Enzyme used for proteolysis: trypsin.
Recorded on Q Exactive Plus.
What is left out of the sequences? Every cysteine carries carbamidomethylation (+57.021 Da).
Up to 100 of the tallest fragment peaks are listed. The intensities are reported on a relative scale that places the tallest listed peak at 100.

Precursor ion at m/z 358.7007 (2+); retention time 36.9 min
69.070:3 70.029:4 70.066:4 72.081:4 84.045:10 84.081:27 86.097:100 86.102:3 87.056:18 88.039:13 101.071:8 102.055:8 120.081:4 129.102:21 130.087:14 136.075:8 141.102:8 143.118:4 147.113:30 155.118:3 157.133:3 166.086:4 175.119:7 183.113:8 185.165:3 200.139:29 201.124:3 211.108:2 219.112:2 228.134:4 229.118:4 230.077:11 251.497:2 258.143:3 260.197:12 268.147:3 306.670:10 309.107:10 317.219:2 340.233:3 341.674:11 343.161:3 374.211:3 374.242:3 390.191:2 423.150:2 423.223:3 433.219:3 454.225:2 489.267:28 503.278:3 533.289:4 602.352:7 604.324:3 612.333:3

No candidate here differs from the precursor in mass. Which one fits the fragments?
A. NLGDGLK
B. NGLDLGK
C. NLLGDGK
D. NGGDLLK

NLGDGLK, labeled A.

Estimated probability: 95%
Identified fragments: 84.081 immonium K-NH3; 86.097 immonium L/I; 87.056 a1+; 88.039 immonium D; 129.102 y1-H2O+; 130.087 y1-NH3+; 147.113 y1+; 200.139 a2+; 211.108 b2-NH3+; 228.134 b2+; 230.077 internal-GDG; 260.197 y2+; 317.219 y3+; 343.161 internal-LGDG; 489.267 y5+; 602.352 y6+